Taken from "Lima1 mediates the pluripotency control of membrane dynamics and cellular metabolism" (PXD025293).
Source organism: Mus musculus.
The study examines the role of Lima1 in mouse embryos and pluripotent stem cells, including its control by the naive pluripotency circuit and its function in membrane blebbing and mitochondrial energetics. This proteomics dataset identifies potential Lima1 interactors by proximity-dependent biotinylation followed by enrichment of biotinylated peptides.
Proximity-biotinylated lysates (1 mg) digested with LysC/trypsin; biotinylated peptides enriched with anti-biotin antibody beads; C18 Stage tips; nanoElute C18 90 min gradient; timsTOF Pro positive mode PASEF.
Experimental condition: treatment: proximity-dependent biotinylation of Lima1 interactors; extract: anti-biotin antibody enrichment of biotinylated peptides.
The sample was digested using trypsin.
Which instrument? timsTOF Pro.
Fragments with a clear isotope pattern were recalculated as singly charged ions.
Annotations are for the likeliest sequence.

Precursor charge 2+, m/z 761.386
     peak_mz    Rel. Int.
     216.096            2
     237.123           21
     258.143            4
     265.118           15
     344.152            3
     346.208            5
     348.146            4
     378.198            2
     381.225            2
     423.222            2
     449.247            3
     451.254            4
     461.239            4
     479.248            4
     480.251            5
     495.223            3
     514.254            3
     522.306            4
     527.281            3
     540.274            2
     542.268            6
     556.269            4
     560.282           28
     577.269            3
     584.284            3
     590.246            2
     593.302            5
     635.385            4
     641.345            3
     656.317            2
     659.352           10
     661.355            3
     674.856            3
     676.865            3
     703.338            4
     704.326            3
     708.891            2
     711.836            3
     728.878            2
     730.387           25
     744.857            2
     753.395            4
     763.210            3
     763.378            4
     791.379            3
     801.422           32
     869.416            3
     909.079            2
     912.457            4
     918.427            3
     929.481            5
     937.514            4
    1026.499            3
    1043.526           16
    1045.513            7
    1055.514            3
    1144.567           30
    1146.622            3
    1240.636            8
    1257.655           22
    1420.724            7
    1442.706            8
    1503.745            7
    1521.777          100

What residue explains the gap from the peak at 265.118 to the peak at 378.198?
Measured gap 113.080 versus residue mass 113.084: a match to leucine or isoleucine (L/I).

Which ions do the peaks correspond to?
423.222: y3
560.282: y4
659.352: y5
730.387: y6
801.422: y7
929.481: y8
1043.526: y9
1144.567: y10
1257.655: y11
1420.724: y12
265.118: b2
378.198: b3
479.248: b4
258.143: y2-H2O
542.268: y4-H2O
641.345: y5-H2O
912.457: y8-NH3
1026.499: y9-NH3
1240.636: y11-NH3
461.239: b4-H2O
703.338: b6-H2O
704.326: b6-NH3
237.123: a2
451.254: a4
216.096: internal TN

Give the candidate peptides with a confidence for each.
#1 TYITNQAAVHFEK 0.99